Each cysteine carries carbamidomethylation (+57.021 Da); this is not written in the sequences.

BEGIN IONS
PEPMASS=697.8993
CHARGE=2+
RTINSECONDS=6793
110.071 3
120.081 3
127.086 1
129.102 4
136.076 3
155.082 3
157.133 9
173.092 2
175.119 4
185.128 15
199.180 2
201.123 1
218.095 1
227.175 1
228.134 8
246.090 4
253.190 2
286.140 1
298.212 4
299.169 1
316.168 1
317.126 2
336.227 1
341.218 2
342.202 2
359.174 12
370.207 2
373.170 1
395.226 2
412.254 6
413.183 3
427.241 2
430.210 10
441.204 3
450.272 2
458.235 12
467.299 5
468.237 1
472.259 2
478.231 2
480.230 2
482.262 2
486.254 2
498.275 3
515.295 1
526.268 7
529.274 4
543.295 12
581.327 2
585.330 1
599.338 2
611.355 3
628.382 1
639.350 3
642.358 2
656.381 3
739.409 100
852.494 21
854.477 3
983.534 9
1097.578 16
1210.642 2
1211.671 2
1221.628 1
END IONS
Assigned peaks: 175.119 is y1 | 458.235 is y4 | 529.274 is y5 | 642.358 is y6 | 739.409 is y7 | 370.207 is y7++ | 852.494 is y8 | 983.534 is y9 | 1097.578 is y10 | 185.128 is b2 | 298.212 is b3 | 412.254 is b4 | 543.295 is b5 | 656.381 is b6 | 441.204 is y4-NH3 | 395.226 is b4-NH3 | 526.268 is b5-NH3 | 639.350 is b6-NH3 | 157.133 is a2 | 628.382 is a6 | 127.086 is internal PG-CO | 155.082 is internal PG | 199.180 is internal LI-CO | 218.095 is internal NM-CO | 227.175 is internal LI | 228.134 is internal IN | 246.090 is internal NM | 341.218 is internal LIN | 359.174 is internal INM | 472.259 is internal LINM
Call: ALINMLPLAPGER (probable)
Formula: C62H107N17O17S; Mass error: +6.4 ppm; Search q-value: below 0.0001; Observed mass: 1393.784 Da; Stretches of unproven order: A1-L2, P10-E12

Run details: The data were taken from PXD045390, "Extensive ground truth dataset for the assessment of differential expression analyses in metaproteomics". Digestion enzyme: trypsin. Note that the data were acquired on Orbitrap Exploris 480 with HCD fragmentation.